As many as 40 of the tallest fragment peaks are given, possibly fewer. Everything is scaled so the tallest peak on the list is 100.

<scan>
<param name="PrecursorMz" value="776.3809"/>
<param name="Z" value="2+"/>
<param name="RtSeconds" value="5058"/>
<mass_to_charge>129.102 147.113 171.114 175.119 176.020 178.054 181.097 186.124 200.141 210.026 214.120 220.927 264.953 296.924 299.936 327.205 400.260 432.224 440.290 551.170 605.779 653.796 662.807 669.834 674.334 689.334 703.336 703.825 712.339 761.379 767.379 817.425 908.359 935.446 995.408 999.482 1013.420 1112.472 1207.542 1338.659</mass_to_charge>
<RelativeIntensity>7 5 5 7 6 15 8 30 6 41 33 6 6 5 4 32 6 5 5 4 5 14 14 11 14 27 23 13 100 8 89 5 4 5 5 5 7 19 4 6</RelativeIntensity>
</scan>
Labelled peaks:
| m/z | ion |
|---|---|
| 147.113 | y1 |
| 400.260 | y4 |
| 674.334 | y7 |
| 1013.420 | y10 |
| 1112.472 | y11 |
| 1338.659 | y13 |
| 669.834 | y13^2+ |
| 214.120 | b2 |
| 327.205 | b3 |
| 440.290 | b4 |
| 935.446 | b9 |
| 129.102 | y1-18 |
| 908.359 | y9-18 |
| 995.408 | y10-18 |
| 1207.542 | y12-18 |
| 186.124 | a2 |
| 767.379 | precursor-18^2+ |
Peptide candidates:
#1 NVLIVSVDGGC(cam)PGVK + a calcium ion in place of two protons (+37.947 Da) (site open)	0.90

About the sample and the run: The protein sample was treated with trypsin for digestion. Spectra were acquired on Q Exactive.